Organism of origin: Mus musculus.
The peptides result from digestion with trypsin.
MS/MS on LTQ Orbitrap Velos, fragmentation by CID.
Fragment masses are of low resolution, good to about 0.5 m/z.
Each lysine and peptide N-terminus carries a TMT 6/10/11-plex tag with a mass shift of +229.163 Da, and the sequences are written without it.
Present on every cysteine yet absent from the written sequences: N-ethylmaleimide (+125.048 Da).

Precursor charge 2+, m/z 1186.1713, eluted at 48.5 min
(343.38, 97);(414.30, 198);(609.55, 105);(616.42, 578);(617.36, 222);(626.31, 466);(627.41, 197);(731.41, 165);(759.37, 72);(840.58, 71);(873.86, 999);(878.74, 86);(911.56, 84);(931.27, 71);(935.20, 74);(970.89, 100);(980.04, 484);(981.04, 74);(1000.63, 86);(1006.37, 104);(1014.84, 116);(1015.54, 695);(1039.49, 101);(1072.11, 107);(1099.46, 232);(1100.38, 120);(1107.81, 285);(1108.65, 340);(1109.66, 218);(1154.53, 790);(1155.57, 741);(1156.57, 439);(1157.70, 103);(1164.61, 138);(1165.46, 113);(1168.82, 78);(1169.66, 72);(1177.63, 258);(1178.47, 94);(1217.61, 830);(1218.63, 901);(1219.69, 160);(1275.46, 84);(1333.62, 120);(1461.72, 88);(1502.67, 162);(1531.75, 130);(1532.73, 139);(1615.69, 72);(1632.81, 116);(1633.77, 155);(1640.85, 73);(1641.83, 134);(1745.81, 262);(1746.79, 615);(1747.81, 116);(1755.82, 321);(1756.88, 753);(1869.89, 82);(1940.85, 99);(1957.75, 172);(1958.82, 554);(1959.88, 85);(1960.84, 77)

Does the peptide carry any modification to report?
No modification to report.

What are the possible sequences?
IAPDLTAQDKEDIASVAR
Conf.: 99%
Could also be: nothing close

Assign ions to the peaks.
343.38 (b1) | 414.30 (b2) | 609.55 (y9 2+) | 616.42 (y6) | 617.36 (y6 M+1) | 626.31 (b4) | 627.41 (b4 M+1) | 731.41 (y7) | 840.58 (b6) | 873.86 (y14 2+) | 878.74 (b12 2+) | 911.56 (b7) | 931.27 (y15 2+) | 935.20 (b13 2+) | 1015.54 (y17 2+) | 1039.49 (b8) | 1154.53 (b9) | 1217.61 (y9) | 1531.75 (y12) | 1532.73 (y12 M+1) | 1615.69 (y13-NH3) | 1632.81 (y13) | 1640.85 (b11) | 1745.81 (y14) | 1755.82 (b12) | 1940.85 (y16-NH3) | 1957.75 (y16)